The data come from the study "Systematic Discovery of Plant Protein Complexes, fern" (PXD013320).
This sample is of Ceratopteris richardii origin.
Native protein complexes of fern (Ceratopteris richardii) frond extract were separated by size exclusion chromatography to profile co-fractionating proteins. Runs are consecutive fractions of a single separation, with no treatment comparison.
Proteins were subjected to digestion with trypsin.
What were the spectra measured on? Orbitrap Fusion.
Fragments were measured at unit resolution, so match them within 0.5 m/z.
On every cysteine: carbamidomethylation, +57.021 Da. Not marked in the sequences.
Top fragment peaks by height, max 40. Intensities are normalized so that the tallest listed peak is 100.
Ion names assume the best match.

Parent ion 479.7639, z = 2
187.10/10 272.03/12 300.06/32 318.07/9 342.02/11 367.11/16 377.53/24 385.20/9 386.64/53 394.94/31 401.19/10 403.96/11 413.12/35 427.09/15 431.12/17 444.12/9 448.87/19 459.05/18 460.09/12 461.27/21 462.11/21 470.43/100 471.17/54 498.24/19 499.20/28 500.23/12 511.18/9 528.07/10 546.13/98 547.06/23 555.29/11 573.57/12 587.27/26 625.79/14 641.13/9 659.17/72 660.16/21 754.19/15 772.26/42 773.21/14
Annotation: 318.07 is y3 +NGK, 431.12 is y4 +I, 546.13 is y5 +D, 659.17 is y6 +L, 772.26 is y7 +L, 386.64 is y7^2, 444.12 is y8^2 +D, 300.06 is b3 +ADL, 413.12 is b4 +L, 528.07 is b5 +D, 641.13 is b6 +I, 272.03 is a3, 470.43 is precursor-18^2, 547.06 is y5+i, 660.16 is y6+i, 773.21 is y7+i
Candidate: ADLLDINGK (0.99)
Modified residues: none
Calculated monoisotopic mass: 957.5131 Da
Precursor mass error: +0.1 ppm
Intensity explained: 57%
Bonds covered: 6 of 8
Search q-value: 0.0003
Protein: malate dehydrogenase (NADP(+)) (KP509_19G013200, A0A8T2SM15)
Measured neutral mass: 957.513 Da
Order not fixed by the main ion series: N7-K9